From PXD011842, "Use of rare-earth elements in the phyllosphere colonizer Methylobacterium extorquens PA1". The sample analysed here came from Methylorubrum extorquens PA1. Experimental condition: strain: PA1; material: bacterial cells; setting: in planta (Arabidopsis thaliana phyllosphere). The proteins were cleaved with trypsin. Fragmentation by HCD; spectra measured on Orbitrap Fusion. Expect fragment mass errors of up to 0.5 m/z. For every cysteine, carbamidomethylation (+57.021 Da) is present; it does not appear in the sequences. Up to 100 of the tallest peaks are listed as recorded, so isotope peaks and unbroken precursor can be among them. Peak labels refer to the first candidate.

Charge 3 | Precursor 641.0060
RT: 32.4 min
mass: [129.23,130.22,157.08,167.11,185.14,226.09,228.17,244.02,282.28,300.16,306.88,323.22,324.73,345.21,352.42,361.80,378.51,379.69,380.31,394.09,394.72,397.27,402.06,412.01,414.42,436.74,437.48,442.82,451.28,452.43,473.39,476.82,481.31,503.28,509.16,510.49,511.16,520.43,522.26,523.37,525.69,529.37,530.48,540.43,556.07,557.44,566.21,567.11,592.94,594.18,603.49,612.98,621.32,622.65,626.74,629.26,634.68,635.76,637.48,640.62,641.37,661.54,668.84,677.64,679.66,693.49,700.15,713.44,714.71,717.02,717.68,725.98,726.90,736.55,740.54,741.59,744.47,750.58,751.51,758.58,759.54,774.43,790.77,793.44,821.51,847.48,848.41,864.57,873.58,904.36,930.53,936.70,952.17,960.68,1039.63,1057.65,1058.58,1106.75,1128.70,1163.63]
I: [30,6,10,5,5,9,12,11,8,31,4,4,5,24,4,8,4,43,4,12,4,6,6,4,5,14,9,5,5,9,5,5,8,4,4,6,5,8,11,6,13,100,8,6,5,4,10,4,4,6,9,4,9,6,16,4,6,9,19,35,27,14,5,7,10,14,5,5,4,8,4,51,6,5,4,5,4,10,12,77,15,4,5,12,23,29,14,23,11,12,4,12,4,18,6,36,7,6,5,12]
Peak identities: y1-H2O+ (129.23), b2+ (228.17), y3+ (345.21), y7++ (379.69), b8++ (397.27), y8++ (437.48), y4+ (473.39), y10++ (529.37), a5+ (540.43), y5-NH3+ (557.44), a6+ (637.48), y6+ (661.54), y14++ (677.64), y15++ (725.98), b7+ (736.55), y7-H2O+ (740.54), y7+ (758.58), y7+ iso1 (759.54), b8+ (793.44), y17++ or b9-NH3+ (847.48), b9+ (864.57), y8+ (873.58), y18++ (904.36), y9+ (960.68), y10-H2O+ (1039.63), y10+ (1057.65), y10+ iso1 (1058.58), y11+ (1128.70), b12+ (1163.63)
Ranking:
1) [Carbamyl]-ALDKPPAGAPSDPSTKPTK [likely]